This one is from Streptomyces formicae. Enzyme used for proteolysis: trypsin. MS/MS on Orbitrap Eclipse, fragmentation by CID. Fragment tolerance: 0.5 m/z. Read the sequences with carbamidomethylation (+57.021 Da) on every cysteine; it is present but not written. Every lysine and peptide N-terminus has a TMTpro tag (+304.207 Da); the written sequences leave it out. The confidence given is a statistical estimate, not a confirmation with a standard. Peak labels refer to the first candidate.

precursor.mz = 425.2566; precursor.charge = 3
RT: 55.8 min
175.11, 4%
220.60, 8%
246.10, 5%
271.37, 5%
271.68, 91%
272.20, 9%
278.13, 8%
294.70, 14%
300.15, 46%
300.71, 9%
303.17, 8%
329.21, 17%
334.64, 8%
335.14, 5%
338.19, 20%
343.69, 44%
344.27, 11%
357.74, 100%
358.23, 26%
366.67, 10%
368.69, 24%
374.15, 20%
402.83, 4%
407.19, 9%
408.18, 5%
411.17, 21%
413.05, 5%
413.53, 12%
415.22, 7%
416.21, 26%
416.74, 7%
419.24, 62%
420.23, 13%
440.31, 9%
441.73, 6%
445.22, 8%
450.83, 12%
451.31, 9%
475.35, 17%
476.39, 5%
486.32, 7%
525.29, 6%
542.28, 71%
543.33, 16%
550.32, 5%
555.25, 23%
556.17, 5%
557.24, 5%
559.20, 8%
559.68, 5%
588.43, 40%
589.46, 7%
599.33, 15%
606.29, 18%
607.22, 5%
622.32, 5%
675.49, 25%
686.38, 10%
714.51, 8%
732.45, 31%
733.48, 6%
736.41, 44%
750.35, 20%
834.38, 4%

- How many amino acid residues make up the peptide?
  Residues: 10.

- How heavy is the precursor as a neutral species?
  The m/z less the proton mass (1.00728), all multiplied by 3, is 1272.748 Da.

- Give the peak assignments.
  175.11 y1 +R | 303.17 y2 +Q | 374.15 y3 +A | 445.22 y4 +A | 542.28 y5 +P | 271.68 y5^2+ | 599.33 y6 +G | 300.15 y6^2+ | 686.38 y7 +S | 343.69 y7^2+ | 475.35 b2 +IG | 588.43 b3 +L | 675.49 b4 +S | 732.45 b5 +G | 366.67 b5^2+ | 450.83 b7^2+ +PA | 486.32 b8^2+ +A | 550.32 b9^2+ +Q | 525.29 y5-NH3 | 714.51 b5-H2O | 357.74 b5-H2O^2+ | 419.24 parent-H2O^3+ | 476.39 b2 M+1 | 543.33 y5 M+1 | 589.46 b3 M+1 | 733.48 b5 M+1

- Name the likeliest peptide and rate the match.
  #1 IGLSGPAAQR, probability 99%

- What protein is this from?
  Cytochrome (KY5_7053c, A0A291QK38), residues 40 to 49.